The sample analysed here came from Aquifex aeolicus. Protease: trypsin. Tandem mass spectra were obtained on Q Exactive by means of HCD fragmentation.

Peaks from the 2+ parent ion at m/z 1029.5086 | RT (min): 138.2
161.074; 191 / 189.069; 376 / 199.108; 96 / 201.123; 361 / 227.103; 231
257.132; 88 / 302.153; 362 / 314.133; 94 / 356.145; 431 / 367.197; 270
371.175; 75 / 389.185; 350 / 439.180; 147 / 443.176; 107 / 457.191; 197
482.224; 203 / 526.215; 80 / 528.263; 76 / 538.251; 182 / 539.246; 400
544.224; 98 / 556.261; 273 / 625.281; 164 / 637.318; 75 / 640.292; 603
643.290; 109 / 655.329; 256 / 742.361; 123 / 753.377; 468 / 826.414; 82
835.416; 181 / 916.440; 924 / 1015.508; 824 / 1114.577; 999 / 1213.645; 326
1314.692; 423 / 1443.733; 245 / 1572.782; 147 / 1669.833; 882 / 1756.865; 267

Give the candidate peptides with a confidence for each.
GMISPEETVVVYITGN[Deamidated]GYK
Est. probability: 0.99
Next best: none found

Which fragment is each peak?
ion	m/z
a2	161.074
b2	189.069
int(PE-CO)	199.108
int(IS)	201.123
int(PE)	227.103
b3	302.153
int(SPE)	314.133
int(PEE)	356.145
y3	367.197
b4-H2O	371.175
b4	389.185
int(SPEE)	443.176
int(PEET)	457.191
y4	482.224
y5	539.246
int(PEETV)	556.261
y6	640.292
int(PEETVV)	655.329
y7	753.377
y15-H2O++	826.414
y15++	835.416
y8	916.440
y9	1015.508
y10	1114.577
y11	1213.645
y12	1314.692
y13	1443.733
y14	1572.782
y15	1669.833
y16	1756.865

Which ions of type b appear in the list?
b2, b3 and b4.

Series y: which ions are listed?
y3, y4, y5, y6, y7, y8, y9, y10, y11, y12, y13, y14, y15 and y16.